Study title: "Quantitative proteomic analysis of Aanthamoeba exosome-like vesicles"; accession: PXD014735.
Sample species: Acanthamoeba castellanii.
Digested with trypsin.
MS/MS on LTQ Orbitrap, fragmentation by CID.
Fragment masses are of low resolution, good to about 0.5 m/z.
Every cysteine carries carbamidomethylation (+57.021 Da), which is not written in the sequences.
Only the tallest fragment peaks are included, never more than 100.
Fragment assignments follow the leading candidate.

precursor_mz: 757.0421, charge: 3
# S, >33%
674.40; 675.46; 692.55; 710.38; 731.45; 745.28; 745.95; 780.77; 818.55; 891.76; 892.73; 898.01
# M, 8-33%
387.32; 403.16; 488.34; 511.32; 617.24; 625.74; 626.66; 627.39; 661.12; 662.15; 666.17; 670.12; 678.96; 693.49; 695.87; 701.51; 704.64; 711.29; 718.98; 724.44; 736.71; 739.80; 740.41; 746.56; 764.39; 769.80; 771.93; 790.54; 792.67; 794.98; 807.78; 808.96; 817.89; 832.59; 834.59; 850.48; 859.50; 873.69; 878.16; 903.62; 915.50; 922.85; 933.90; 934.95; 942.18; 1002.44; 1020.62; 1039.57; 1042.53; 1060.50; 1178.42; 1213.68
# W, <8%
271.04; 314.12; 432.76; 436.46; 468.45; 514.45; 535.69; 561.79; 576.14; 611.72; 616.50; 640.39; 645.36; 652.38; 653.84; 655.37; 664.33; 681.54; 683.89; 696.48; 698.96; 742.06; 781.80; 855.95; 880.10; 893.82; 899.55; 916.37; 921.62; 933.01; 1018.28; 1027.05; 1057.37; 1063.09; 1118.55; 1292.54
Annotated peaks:
ion	m/z
y3	387.32
y4	488.34
y6	692.55
y8	850.48
y9	921.62
y10	1020.62
y12++	617.24
y13++	652.38
b11++	576.14
b12++	625.74
b17++	817.89
b18++	891.76
b19++	942.18
y7-NH3	746.56
y8-H2O	832.59
y9-H2O	903.62
b13-H2O++	666.17
y15++ or b15-H2O++	745.28
b16-H2O++ or b7	780.77
y6 13C	693.49
Best hit: ELVDEHGADALVVASAGFTPDR 0.98
Mods: none
Monoisotopic mass: 2268.1022 Da
Precursor error: +1.0 ppm
Matched intensity: 33%
Cleavages seen: 10 of 21
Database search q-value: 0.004
Source protein: Leucine-binding protein domain-containing protein (ACA1_279470, L8H749)
Location: 434-455
Order not fixed by the main ion series: E1-D9, S15-A16, P20-R22